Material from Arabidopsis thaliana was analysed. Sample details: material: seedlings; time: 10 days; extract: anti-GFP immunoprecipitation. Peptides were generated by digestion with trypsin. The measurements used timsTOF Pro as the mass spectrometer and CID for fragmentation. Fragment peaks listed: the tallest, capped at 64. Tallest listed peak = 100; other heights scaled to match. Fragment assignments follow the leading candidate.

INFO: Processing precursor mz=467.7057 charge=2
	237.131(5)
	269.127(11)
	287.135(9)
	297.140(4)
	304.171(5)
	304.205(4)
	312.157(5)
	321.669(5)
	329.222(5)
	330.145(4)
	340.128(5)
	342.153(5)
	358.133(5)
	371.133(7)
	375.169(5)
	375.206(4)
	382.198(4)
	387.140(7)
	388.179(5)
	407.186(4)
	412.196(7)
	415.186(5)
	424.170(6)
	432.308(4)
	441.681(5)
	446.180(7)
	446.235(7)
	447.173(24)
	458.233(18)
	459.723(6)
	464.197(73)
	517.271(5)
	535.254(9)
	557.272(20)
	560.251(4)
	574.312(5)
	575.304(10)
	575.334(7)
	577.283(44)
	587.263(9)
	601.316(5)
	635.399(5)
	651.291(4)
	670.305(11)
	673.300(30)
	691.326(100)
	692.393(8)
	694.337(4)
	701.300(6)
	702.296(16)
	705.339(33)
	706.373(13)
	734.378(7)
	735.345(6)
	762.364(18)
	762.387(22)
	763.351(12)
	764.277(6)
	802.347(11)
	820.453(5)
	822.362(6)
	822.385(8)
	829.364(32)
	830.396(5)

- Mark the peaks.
  464.20 = y3, 577.28 = y4, 691.33 = y5, 762.36 = y6, 287.14 = y2-NH3, 447.17 = y3-NH3, 560.25 = y4-NH3, 340.13 = b4-H2O

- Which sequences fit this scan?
  DGANLC[Carbamidomethyl]ER
Reliability: 99%

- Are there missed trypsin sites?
  No, none.

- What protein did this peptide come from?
  Alcohol dehydrogenase-like 4 (At1g64710, Q8VZ49), residues 109 to 116; it is shared, with other genes numbering 4.